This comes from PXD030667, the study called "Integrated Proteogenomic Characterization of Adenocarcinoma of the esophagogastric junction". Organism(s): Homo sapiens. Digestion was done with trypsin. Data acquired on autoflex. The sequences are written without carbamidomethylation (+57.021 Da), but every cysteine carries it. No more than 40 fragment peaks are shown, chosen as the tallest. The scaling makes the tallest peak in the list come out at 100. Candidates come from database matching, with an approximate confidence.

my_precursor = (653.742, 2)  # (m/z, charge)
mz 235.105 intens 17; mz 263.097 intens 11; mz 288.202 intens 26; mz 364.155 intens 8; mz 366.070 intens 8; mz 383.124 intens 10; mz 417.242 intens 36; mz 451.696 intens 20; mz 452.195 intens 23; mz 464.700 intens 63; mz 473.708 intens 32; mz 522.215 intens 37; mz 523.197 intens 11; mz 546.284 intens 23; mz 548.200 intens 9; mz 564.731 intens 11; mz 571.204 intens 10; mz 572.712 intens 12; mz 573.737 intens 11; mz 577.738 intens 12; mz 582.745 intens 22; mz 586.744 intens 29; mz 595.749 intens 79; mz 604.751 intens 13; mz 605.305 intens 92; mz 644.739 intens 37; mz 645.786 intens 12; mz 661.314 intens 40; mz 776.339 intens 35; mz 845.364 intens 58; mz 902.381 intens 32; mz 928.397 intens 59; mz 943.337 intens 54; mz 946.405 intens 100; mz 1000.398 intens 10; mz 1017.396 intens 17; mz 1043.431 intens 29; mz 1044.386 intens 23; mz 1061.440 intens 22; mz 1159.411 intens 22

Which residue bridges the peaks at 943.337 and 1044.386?
The match is threonine (T): gap 101.049, residue mass 101.048.

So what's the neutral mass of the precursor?
1305.469 Da, the result of (m/z minus 1.00728) times 2.

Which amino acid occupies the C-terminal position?
Arginine [R].

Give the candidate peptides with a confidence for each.
* FDTS(ph)DDEELR	confident, 99%

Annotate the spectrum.
a2 = 235.105, y2 = 288.202, y3 = 417.242, y8-H3PO4++ = 473.708, y4 = 546.284, b5-H3PO4 = 548.200, y9-H2O++ = 571.204, p-H3PO4++ = 604.751, p-H2O++ = 644.739, y5 = 661.314, y6 = 776.339, y7-H3PO4 = 845.364, y7 = 943.337, y8-H3PO4 = 946.405, y8 = 1044.386, y9-H3PO4 = 1061.440, y9 = 1159.411

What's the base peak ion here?
The peak at m/z 946.405 is assigned to y8-H3PO4, which represents the last 8 residues (TSDDEELR), charge 1+ after loss of phosphoric acid.

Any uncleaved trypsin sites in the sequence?
No, none.